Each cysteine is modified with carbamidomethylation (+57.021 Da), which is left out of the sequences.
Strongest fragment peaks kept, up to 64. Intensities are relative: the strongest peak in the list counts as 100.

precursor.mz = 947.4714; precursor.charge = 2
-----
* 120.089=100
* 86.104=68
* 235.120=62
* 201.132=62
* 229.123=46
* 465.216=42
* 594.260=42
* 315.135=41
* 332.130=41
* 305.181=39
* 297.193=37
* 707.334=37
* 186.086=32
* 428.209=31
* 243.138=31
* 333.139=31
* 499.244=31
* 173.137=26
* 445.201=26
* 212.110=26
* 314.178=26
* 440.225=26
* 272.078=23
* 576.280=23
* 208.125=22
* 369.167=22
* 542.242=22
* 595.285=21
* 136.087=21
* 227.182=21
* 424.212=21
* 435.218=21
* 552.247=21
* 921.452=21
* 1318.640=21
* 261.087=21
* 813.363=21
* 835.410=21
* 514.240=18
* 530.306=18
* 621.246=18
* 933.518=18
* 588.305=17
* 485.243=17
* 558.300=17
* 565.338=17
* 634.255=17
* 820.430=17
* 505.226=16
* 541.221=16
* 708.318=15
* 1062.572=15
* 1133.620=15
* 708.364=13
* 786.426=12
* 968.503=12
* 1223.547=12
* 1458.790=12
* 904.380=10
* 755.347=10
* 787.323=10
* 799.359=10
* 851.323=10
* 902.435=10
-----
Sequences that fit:
1. LDFSIANAEIIIECTGK [99%]
Mass error: -14.3 ppm | Cleavages seen: 10 of 16 | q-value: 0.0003 | Source protein: Type I glyceraldehyde-3-phosphate dehydrogenase (gap, A0A7K1NZP3) | Residues: 83-99 | Order not shown by the fragments: L1-D2, F3-I5, A6-N7, T15-K17
Identified fragments: {"a2": 201.132, "b2": 229.123, "y3": 305.181, "int AEI": 314.178, "int NAE": 315.135, "b4-H2O": 445.201, "y4": 465.216, "b5-H2O": 558.300, "b5": 576.280, "y5": 594.260, "y6": 707.334, "y7": 820.430, "y8": 933.518, "y9": 1062.572, "y10": 1133.620, "y12": 1318.640}

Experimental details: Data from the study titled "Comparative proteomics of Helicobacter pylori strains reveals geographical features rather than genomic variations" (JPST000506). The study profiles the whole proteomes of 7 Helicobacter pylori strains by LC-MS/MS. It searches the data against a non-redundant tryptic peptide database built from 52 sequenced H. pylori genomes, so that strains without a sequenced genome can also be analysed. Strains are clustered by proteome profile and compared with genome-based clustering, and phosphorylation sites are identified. Conditions of this sample: organism: Helicobacter pylori. The digestion used trypsin.